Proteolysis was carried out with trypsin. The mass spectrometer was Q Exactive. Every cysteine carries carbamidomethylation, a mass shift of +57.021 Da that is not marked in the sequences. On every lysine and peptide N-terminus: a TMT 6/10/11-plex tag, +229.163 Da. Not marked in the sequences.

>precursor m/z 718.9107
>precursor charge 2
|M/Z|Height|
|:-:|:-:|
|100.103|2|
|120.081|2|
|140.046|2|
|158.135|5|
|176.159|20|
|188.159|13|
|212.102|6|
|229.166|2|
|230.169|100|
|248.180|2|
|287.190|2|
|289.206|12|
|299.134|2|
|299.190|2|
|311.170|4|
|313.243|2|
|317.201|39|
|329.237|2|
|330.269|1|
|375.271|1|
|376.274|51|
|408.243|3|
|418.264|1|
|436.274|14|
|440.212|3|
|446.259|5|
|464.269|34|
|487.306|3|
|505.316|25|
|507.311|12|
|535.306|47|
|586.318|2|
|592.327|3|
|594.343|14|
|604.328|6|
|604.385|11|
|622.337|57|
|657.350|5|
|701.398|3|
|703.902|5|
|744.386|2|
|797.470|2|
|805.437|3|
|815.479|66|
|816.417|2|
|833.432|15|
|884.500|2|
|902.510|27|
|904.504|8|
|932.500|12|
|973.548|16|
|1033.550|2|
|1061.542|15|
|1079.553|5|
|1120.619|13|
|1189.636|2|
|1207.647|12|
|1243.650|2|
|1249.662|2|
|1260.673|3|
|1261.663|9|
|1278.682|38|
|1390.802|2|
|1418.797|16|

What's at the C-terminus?
Residue: lysine (K).

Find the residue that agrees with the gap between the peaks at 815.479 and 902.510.
Measured gap 87.031 versus residue mass 87.032: a match to serine (S).

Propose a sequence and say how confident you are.
1. SFASPNVEK | secure

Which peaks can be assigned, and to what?
376.27 = y1 | 505.32 = y2 | 604.39 = y3 | 815.48 = y5 | 408.24 = y5++ | 902.51 = y6 | 973.55 = y7 | 1120.62 = y8 | 317.20 = b1 | 464.27 = b2 | 535.31 = b3 | 622.34 = b4 | 833.43 = b6 | 932.50 = b7 | 1061.54 = b8 | 487.31 = y2-H2O | 701.40 = y4-NH3 | 797.47 = y5-H2O | 884.50 = y6-H2O | 446.26 = b2-H2O | 604.33 = b4-H2O | 289.21 = a1 | 436.27 = a2 | 507.31 = a3 | 594.34 = a4 | 805.44 = a6 | 904.50 = a7 | 1033.55 = a8 | 212.10 = int(PN) | 299.13 = int(SPN) | 311.17 = int(PNV) | 440.21 = int(PNVE) | 120.08 = immonium F | 230.17 = whole tag

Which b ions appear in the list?
b1, b2, b3, b4, b6, b7 and b8.

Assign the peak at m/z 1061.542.
The identity of the m/z 1061.542 peak is b8: the first 8 residues (SFASPNVE), charge 1+.

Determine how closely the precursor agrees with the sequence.
The m/z calculates to 718.9111, so the error is -0.6 ppm.